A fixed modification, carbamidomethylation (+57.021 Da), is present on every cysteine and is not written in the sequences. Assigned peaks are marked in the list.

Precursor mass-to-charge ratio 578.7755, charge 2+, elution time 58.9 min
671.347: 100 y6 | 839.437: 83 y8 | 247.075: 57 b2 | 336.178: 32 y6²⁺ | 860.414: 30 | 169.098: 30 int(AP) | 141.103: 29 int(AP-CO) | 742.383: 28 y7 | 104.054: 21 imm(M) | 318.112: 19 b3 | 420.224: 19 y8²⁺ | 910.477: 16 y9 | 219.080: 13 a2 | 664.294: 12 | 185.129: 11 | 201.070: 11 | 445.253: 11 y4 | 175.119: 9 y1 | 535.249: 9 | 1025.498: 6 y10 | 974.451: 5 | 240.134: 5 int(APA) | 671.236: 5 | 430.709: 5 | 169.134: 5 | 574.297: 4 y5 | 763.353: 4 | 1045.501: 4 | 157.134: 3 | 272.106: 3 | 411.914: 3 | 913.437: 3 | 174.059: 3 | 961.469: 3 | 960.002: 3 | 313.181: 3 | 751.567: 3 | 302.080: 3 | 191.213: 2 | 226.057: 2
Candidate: MDAPAPENGVR
Probability correct: 0.99
Modified residues: none
Monoisotopic mass: 1155.5343 Da
Precursor mass error: +1.9 ppm
Bond coverage: 8 of 10
Measured neutral mass: 1155.536 Da
Residues whose order the peaks leave open: N8-V10

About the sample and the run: In terms of species, the sample is from Homo sapiens. Conditions of this sample: material: cultured cells; method: SILAC triplex (light, medium, heavy), Q Exactive HCD DDA; mixed cell types: embryonic stem cells, embryonic stem cell-derived MSC, bone marrow-derived MSC; extract: chromatin-bound protein fraction; fraction: 1. Fragmentation by HCD.